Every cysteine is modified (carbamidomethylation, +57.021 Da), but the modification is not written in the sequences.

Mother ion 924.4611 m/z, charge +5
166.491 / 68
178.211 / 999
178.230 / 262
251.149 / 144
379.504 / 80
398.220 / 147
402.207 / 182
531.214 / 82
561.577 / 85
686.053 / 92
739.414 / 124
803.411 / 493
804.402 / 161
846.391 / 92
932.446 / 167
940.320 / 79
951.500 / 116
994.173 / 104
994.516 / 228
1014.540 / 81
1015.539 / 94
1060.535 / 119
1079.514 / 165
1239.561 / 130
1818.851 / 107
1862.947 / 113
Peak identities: b2 at 251.149 | b3 at 398.220 | y7^2 at 402.207 | y7 at 803.411 | y8 at 932.446 | b26^3 at 994.173 | b26^3 isotope at 994.516 | b9 at 1014.540 | b9 isotope at 1015.539 | y9 at 1079.514 | y10 at 1239.561
Best match: IHFPLATYAPVISAEK[GG]AYHEQLSVAEITNACFEPANQM[Oxidation]VK [toss-up]
Measured neutral mass: 4617.269 Da

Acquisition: The sample was obtained from Homo sapiens. Experimental condition: strain: HEK293T; material: cells; extract: K-ε-GG ubiquitin remnant peptide enrichment. Protease used: trypsin. MS2 spectra: HCD, acquired on Orbitrap Fusion Lumos.